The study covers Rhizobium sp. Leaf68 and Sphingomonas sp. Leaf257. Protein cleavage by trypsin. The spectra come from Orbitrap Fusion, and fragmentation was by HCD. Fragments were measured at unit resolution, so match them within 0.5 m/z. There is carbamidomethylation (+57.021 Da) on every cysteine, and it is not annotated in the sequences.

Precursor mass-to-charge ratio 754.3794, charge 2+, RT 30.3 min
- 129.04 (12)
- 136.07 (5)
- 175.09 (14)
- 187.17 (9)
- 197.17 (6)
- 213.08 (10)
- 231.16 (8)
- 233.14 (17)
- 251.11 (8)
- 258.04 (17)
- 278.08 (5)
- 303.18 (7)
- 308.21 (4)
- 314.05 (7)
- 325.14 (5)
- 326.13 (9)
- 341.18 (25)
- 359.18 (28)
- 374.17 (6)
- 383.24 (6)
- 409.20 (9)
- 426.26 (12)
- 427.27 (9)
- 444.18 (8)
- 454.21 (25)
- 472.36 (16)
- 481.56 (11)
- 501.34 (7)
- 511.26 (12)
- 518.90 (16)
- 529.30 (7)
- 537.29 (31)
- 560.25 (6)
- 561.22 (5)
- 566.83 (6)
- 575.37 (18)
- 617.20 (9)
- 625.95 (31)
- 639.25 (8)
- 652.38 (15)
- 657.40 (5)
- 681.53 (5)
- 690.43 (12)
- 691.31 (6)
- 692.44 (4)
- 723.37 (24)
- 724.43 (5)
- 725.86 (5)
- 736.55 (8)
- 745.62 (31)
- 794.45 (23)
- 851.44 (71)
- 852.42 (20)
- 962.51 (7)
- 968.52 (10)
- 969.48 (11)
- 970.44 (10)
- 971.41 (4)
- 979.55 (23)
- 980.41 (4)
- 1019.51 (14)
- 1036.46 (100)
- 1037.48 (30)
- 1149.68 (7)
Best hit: GAETLGQGAADYAKR
ID confidence: very strong, 99%
Lower-ranked matches: nothing close
PTMs: none
Precursor error: +1.0 ppm
Share of listed intensity explained: 78%
Bonds covered: 14 of 14
Order not shown by the fragments: none
Assigned peaks:
y1	175.09
y2	303.18
y3	374.17
y4	537.29
y5	652.38
y6	723.37
y7	794.45
y8	851.44
y8^2+	426.26
y9	979.55
y10	1036.46
y10^2+	518.90
y11	1149.68
y11^2+	575.37
y12^2+	625.95
y13^2+	690.43
y14^2+	725.86
b2	129.04
b3	258.04
b4	359.18
b5	472.36
b6	529.30
b7	657.40
b11	971.41
y9-NH3	962.51
y10-NH3	1019.51
b4-H2O	341.18
b5-H2O	454.21
b6-H2O	511.26
b7-H2O	639.25
a5	444.18
a6	501.34
precursor-H2O^2+	745.62
imm(Y)	136.07
y6 iso1	724.43
y8 iso1	852.42
y9 iso1	980.41
y10 iso1	1037.48